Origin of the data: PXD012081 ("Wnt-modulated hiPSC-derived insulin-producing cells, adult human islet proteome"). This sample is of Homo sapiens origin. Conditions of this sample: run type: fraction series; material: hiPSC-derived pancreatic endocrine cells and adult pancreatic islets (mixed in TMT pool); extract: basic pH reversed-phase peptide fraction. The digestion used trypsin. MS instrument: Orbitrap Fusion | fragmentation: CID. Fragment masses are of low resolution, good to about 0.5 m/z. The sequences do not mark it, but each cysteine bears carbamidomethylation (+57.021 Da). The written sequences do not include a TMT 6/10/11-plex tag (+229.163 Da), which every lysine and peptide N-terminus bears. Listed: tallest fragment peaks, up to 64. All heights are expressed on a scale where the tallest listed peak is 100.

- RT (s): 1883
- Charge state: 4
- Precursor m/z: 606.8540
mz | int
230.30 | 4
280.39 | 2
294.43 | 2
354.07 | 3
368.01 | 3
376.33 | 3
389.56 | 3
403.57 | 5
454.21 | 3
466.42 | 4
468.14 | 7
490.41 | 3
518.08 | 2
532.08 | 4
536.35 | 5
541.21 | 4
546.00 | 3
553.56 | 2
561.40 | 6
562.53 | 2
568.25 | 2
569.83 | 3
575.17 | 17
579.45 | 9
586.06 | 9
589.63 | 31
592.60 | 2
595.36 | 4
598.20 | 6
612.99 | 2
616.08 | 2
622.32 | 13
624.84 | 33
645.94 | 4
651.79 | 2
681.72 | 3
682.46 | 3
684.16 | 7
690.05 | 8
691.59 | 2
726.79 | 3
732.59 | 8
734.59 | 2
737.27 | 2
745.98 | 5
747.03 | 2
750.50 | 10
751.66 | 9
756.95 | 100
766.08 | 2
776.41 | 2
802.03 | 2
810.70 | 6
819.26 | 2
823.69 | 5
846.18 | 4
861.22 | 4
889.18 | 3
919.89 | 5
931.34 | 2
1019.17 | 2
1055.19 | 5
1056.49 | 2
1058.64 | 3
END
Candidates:
* KFAEQDAKEEANK [secure, 99%]
Elemental formula: C96[13C]16H182N22[15N]4O32
Calculated monoisotopic mass: 2423.3832 Da
Error: +1.5 ppm
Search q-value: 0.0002
From protein: Peptidyl-prolyl cis-trans isomerase FKBP5 (FKBP5, Q13451)
Organism: Homo sapiens
Precursor neutral mass: 2423.387 Da
Residues whose order the peaks leave open: K1-F2, A3-E4, Q5-D6, A7-E9
Interpreted peaks:
- y1 +K, 376.33
- y2 +N, 490.41
- y3 +A, 561.40
- y4 +E, 690.05
- y9++, 745.98
- y11++ +AE, 846.18
- b2 +KF, 734.59
- b6++, 589.63
- b9+++ +AKE, 579.45
- b10+++ +E, 622.32
- b7++ or y7++, 624.84
- y3 iso1, 562.53